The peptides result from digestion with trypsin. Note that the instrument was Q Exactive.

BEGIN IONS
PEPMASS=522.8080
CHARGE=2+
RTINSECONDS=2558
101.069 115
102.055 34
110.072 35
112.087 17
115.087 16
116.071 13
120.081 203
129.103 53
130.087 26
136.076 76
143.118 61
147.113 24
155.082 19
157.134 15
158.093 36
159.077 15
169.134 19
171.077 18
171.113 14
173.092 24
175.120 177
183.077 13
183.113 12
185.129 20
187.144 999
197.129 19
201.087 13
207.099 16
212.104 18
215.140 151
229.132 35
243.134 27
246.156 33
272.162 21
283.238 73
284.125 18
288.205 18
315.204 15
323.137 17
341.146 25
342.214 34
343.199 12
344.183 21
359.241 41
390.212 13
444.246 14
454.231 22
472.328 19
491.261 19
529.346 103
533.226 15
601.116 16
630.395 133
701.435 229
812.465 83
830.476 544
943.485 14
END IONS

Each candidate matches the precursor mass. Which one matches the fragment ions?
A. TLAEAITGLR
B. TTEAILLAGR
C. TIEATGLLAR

C
b and y ions that find a matching peak: 5 for A, 2 for B and 10 for C.

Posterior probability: 0.99
Peak assignments: y1 at 175.120 | y2 at 246.156 | y3 at 359.241 | y4 at 472.328 | y5 at 529.346 | y6 at 630.395 | y7 at 701.435 | y8 at 830.476 | b2 at 215.140 | b3 at 344.183 | y1-NH3 at 158.093 | y2-NH3 at 229.132 | y3-NH3 at 342.214 | y8-H2O at 812.465 | b2-H2O at 197.129 | a2 at 187.144 | internal-GL-CO at 143.118 | internal-AT-H2O at 155.082 | internal-LA-CO at 157.134 | internal-TG at 159.077 | internal-GL at 171.113 | internal-AT at 173.092 | internal-EA-H2O at 183.077 | internal-LA at 185.129 | internal-EA at 201.087 | internal-IE at 243.134 | internal-TGL at 272.162 | internal-ATGL at 343.199 | immonium E at 102.055 | immonium R-NH3 at 112.087